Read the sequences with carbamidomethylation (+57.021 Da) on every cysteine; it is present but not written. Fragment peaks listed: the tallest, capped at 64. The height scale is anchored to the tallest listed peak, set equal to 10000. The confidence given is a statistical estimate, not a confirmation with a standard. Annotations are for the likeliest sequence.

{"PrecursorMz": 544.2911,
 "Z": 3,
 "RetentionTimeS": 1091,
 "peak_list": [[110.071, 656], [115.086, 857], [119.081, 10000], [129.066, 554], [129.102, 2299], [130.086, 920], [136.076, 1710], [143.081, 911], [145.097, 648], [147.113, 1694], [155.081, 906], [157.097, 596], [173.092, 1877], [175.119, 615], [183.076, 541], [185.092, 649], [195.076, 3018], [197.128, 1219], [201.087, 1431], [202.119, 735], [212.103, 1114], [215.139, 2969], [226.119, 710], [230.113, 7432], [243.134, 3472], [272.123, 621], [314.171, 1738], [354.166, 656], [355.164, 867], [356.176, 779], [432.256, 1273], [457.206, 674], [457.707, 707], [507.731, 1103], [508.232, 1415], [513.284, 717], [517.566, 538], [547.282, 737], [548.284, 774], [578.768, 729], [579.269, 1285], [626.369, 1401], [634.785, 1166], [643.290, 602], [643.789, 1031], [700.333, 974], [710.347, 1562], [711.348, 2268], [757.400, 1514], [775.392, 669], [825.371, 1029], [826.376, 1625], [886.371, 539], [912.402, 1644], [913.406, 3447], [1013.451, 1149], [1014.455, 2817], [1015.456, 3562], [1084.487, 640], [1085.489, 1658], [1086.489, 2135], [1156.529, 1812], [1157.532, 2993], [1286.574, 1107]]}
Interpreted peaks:
y1: 147.113
y7: 775.392
b5: 513.284
b6: 626.369
b7: 757.400
y1-H2O: 129.102
y1-NH3: 130.086
b10-H2O²⁺: 548.284
Best match: VRADAIMVEQAN[Deamidated]GKK
Confidence: likely

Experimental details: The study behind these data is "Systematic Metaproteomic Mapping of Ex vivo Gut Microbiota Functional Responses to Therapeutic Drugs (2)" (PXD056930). Protease: trypsin. Fragmentation: HCD; instrument: Orbitrap Exploris 480.